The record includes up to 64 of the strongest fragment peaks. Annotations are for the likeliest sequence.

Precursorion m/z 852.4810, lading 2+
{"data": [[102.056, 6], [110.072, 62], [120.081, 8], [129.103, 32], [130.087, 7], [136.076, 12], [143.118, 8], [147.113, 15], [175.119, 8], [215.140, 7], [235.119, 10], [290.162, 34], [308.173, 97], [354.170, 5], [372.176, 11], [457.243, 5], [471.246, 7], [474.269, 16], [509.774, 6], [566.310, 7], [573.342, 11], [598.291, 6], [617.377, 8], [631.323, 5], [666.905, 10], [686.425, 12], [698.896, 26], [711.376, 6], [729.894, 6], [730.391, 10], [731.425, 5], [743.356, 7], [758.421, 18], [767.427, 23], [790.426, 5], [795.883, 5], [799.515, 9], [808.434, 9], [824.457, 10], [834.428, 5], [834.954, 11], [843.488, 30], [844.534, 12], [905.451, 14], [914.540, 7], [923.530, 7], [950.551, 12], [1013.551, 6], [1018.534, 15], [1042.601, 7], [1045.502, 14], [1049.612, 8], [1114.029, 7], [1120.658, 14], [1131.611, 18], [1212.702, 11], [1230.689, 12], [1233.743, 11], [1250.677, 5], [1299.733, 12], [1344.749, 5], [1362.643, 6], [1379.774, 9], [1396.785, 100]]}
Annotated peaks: [(110.072, "H immonium"), (129.103, "y(1)-H2O"), (130.087, "y(1)-NH3"), (143.118, "a(2)"), (147.113, "y(1)"), (235.119, "HP internal"), (290.162, "b(3)-H2O"), (308.173, "b(3)"), (457.243, "y(4)-NH3"), (474.269, "y(4)"), (509.774, "b(10)(2+)"), (566.310, "b(11)(2+)"), (573.342, "y(5)"), (598.291, "PSGLQD internal"), (686.425, "y(6)"), (698.896, "y(13)(2+)"), (729.894, "b(14)(2+)"), (730.391, "b(14)(2+) isotope"), (758.421, "y(14)-H2O(2+)"), (767.427, "y(14)(2+)"), (790.426, "b(8)"), (799.515, "y(7)"), (843.488, "p-H2O(2+)"), (905.451, "b(9)"), (914.540, "y(8)"), (1018.534, "b(10)"), (1042.601, "y(9)"), (1131.611, "b(11)"), (1212.702, "y(11)"), (1230.689, "b(12)"), (1299.733, "y(12)"), (1344.749, "b(13)"), (1379.774, "y(13)-NH3"), (1396.785, "y(13)")]
Candidates:
#1 GLHPSGLQDILVNNVK (99%)
Modified residues: none; Elemental formula: C75H126N22O23; Calculated monoisotopic mass: 1702.9366 Da; Explained intensity: 73%; From protein: Large ribosomal subunit protein eL32 (rpl32e, Q6LXD6); Measured neutral mass: 1702.947 Da

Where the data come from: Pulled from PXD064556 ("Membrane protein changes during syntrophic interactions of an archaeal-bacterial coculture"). Species in the dataset: Nitratidesulfovibrio vulgaris str. Hildenborough and Methanococcus maripaludis S2. Experimental condition: treatment: monoculture; material: whole cells; medium: CCMA medium, anaerobic, 37 °C; time: stationary phase. Digestion protease: trypsin. Spectra from Orbitrap Exploris 480, fragmentation method HCD.